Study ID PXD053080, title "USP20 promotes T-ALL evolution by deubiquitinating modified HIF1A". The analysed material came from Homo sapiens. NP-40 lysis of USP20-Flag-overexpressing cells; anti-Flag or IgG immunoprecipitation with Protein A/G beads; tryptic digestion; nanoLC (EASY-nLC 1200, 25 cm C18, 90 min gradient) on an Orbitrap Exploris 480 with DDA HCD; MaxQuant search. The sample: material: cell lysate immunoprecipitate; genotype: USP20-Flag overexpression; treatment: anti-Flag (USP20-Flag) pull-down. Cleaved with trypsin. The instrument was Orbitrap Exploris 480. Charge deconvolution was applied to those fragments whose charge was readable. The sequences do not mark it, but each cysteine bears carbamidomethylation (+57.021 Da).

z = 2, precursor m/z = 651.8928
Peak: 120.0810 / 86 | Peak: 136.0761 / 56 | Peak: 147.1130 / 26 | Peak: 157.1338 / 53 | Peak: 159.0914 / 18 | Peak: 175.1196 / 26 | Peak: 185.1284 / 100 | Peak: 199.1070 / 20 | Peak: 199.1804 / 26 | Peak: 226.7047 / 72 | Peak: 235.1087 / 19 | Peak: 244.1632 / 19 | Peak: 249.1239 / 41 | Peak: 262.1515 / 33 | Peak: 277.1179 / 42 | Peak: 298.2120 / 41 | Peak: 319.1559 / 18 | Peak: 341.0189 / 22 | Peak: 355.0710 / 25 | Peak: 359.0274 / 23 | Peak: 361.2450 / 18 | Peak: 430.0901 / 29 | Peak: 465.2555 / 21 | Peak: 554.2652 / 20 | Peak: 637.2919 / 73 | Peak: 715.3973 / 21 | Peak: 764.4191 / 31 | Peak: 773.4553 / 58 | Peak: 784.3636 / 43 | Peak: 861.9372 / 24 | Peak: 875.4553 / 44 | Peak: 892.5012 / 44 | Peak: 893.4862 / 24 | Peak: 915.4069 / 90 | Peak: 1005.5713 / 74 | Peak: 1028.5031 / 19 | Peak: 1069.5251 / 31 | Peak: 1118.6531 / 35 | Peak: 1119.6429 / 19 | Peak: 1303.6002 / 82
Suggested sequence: ALLLQQFQTLK (confidence 99%)
Modified residues: none
Calculated monoisotopic mass: 1301.7707 Da
Mass error: +0.2 ppm
Intensity explained: 35%
Bond coverage: 6 of 10
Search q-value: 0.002
From protein: GRB10-interacting GYF protein 2 (GIGYF2, Q6Y7W6)
Measured neutral mass: 1301.771 Da
Cleavage: one end was not made by the enzyme
Annotation:
  120.0810 imm(F)
  147.1130 y1
  157.1338 a2
  185.1284 b2
  298.2120 b3
  361.2450 y3
  764.4191 y6
  875.4553 y7-NH3
  892.5012 y7
  1005.5713 y8
  1118.6531 y9